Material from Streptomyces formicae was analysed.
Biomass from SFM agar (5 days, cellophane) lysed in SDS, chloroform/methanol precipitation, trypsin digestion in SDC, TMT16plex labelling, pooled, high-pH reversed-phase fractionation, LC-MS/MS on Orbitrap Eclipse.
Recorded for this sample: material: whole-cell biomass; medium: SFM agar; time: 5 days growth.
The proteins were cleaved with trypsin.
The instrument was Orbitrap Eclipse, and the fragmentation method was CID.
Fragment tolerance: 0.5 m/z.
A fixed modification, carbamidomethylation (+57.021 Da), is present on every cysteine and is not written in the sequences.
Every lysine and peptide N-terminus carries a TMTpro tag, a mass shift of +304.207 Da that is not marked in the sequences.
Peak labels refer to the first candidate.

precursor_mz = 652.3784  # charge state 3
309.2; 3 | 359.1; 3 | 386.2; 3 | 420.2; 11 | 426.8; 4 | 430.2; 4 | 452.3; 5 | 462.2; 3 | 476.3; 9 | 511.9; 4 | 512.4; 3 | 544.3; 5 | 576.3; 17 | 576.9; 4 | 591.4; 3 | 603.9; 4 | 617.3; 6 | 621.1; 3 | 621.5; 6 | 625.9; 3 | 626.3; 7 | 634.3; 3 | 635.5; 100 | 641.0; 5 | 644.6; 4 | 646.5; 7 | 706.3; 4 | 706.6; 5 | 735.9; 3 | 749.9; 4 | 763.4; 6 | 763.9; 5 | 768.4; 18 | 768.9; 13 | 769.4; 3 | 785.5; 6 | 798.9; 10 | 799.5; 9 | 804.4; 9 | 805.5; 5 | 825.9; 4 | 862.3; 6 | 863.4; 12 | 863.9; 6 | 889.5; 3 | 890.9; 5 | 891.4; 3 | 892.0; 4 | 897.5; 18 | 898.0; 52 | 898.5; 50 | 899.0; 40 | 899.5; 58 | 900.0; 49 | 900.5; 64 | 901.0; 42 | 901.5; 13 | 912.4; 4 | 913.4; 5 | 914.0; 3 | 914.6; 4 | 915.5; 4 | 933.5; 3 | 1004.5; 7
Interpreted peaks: 359.1 y3 +PSR | 430.2 y4 +A | 544.3 y5 +N | 804.4 y7 +FI | 933.5 y8 +E | 1004.5 y9 +A | 768.4 y11^2 +KV | 420.2 b1 +D | 476.3 b3^2 +KV | 576.3 b5^2 +AE | 798.9 b9^2 | 805.5 y7 M+1
Best hit: DKVAEFINAPSR
Posterior probability: 0.90
Molecular formula: C75[13C]14H145N19[15N]4O25; Theoretical neutral mass: 1954.1133 Da; Intensity explained: 13%; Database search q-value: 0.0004; Stretches of unproven order: K2-V3, F6-I7, P10-R12